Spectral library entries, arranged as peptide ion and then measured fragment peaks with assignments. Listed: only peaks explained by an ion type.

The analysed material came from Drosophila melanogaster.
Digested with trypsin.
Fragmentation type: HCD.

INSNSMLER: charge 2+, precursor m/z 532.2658
158.0932/4 <y1-NH3>;
174.0880/3 <int(NS-CO)>;
175.1196/26 <y1>;
200.1404/10 <a2>;
202.0827/8 <int(NS)>;
211.1086/14 <b2-NH3>;
228.1352/28 <b2>;
287.1349/2 <y2-NH3>;
298.1410/4 <b3-NH3>;
304.1625/13 <y2>;
315.1678/4 <b3>;
400.2202/3 <y3-NH3>;
417.2475/17 <y3>;
466.7177/2 <y8-H2O++>;
548.2886/13 <y4>;
635.3209/30 <y5>;
732.3392/3 <y6-NH3>;
749.3640/25 <y6>;
818.3856/5 <y7-H2O>;
819.3735/8 <y7-NH3>;
836.3966/100 <y7>;
932.4268/7 <y8-H2O>;
933.4155/19 <y8-NH3>;
950.4392/58 <y8>
Conf.: confident, 99%

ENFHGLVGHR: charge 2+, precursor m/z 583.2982
110.0721/51 <imm. H>;
120.0814/18 <imm. F>;
143.1186/8 <int(GL-CO)>;
171.1135/4 <int(GL)>;
175.1199/38 <y1>;
195.0890/6 <int(HG)>;
226.0834/11 <b2-H2O>;
244.0941/29 <b2>;
285.1357/6 <int(FH)>;
312.1812/5 <y2>;
352.1719/4 <y3-NH3>;
369.2002/20 <y3>;
388.2214/16 <y7++>;
461.7552/5 <y8++>;
468.2695/16 <y4>;
510.2116/5 <b4-H2O>;
528.2234/7 <b4>;
567.2349/9 <b5-H2O>;
574.2919/17 <p-H2O++>;
581.3540/13 <y5>;
638.3760/100 <y6>;
680.3207/7 <b6-H2O>;
775.4330/32 <y7>;
779.3853/7 <b7-H2O>;
922.5059/10 <y8>;
991.4728/7 <b9>
Conf.: confident, 99%